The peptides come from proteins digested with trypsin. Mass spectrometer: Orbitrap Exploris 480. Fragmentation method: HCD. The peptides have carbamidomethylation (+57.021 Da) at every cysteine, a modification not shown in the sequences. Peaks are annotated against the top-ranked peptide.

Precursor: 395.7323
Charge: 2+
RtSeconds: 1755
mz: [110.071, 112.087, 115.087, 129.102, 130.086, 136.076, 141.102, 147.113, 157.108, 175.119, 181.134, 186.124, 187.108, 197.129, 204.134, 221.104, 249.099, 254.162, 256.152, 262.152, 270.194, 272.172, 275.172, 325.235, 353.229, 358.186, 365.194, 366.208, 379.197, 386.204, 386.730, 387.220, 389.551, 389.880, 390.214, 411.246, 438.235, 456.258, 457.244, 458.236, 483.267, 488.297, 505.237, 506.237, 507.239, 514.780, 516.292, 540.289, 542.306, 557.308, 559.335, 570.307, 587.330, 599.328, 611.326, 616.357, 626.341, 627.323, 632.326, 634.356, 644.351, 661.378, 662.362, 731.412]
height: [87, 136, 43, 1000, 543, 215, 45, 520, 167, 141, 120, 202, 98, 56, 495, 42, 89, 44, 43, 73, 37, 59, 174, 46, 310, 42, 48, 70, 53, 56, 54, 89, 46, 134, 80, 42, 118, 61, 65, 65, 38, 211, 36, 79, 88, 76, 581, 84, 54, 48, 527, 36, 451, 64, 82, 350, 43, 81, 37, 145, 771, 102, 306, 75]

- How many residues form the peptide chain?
  7 residues long.

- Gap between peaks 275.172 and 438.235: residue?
  The step is 163.063; tyrosine (Y) has residue mass 163.063 and matches it.

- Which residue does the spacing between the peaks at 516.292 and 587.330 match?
  A difference of 71.038 is observed; it matches alanine (A), residue mass 71.037.

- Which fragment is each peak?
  {"y1": 147.113, "y2": 204.134, "y3": 275.172, "y4": 438.235, "y6": 634.356, "b2": 254.162, "b3": 353.229, "b4": 516.292, "b5": 587.330, "b6": 644.351, "y1-18": 129.102, "y1-17": 130.086, "y2-18": 186.124, "y2-17": 187.108, "b5-17": 570.307, "b6-18": 626.341, "b6-17": 627.323, "a3": 325.235, "a4": 488.297, "a5": 559.335, "a6": 616.357, "precursor-18(2+)": 386.730, "precursor-17(2+)": 387.220, "internal PV": 197.129, "imm. R-17": 112.087, "imm. Y": 136.076}

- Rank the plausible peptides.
  RPVYAGK
Estimated confidence: 99%
Lower-ranked matches: none found

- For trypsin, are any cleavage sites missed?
  Zero missed sites.

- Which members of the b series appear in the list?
  b2, b3, b4, b5 and b6.

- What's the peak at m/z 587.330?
  The ion at m/z 587.330 is b5, corresponding to the first 5 residues (RPVYA), charge 1+.